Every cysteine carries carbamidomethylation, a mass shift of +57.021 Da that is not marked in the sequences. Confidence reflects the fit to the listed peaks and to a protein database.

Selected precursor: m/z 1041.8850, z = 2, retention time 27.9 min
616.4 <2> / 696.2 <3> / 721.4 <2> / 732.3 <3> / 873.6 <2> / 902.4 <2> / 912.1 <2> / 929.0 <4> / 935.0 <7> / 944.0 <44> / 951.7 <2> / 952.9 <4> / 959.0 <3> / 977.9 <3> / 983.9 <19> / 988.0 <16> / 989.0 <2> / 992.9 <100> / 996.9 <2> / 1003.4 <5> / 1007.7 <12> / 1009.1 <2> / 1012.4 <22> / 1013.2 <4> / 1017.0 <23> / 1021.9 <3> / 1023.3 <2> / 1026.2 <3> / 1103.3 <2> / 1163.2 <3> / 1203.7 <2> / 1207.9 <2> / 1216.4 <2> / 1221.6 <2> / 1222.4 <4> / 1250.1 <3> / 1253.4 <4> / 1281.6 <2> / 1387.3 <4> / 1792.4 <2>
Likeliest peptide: KRS(ph)EDS(ph)DEDEPCAISGK
Conf.: highly likely, 90%
PTMs: phosphorylation on S3 and phosphorylation on S6; Elemental formula: C75H125N23O40P2S; Calculated mass: 2081.7650 Da; Explained intensity: 38%; Bonds covered: 5 of 16
Explained peaks: 992.9 [p-H3PO4++]; 1387.3 [y12]; 929.0 [y16-H3PO4++]; 1222.4 [b9]; 1253.4 [b10-H3PO4]; 732.3 [y7]; 977.9 [y16++]; 696.2 [b5]; 1792.4 [b14]

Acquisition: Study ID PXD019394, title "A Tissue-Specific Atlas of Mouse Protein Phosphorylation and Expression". organism=Mus musculus. Experimental condition: run type: fraction series; material: testis; extract: phosphopeptides, SCX-IMAC enrichment; fraction: 12. Proteins were cut into peptides with trypsin. MS/MS on LTQ Orbitrap, fragmentation by CID. MS2 resolution: low (0.5 m/z tolerance).